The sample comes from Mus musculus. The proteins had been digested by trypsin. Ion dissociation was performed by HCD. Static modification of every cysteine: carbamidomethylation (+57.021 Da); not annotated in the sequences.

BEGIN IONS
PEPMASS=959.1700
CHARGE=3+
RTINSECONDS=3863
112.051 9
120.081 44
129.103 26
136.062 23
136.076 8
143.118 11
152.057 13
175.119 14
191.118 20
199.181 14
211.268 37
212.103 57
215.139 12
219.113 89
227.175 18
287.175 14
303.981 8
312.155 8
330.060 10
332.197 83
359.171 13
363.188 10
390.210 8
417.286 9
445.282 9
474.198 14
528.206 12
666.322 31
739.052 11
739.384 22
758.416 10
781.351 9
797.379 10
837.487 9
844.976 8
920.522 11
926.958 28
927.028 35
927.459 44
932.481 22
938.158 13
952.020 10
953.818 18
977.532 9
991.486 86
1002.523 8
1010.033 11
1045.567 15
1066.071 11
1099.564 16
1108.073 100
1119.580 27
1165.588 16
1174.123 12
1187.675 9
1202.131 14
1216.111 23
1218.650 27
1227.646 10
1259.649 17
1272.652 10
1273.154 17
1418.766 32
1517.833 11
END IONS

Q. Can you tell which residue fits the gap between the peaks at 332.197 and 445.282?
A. The peaks are 113.085 apart, matching leucine or isoleucine (L/I) with residue mass 113.084.

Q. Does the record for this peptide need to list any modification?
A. Negative.

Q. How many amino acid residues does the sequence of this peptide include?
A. A total of 26 residues.

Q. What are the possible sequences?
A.
  FAILTDPNSNDGLVTVVKPIDFETNR, almost certain, 99%

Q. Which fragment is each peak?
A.
- imm(F), 120.081
- y(1), 175.119
- a(2), 191.118
- internal-IL-28, 199.181
- internal-PN, 212.103
- internal-LT, 215.139
- b(2), 219.113
- internal-IL, 227.175
- b(3), 332.197
- y(3), 390.210
- a(4), 417.286
- b(4), 445.282
- internal-PNSND, 528.206
- y(5), 666.322
- b(7), 758.416
- y(6), 781.351
- y(8), 991.486
- y(18)^2, 1002.523
- y(20)-17^2, 1099.564
- y(20)^2, 1108.073
- y(9), 1119.580
- y(21)^2, 1165.588
- y(22)^2, 1216.111
- y(10), 1218.650
- y(23)^2, 1272.652
- y(23)^2 13C, 1273.154
- y(12), 1418.766
- y(13), 1517.833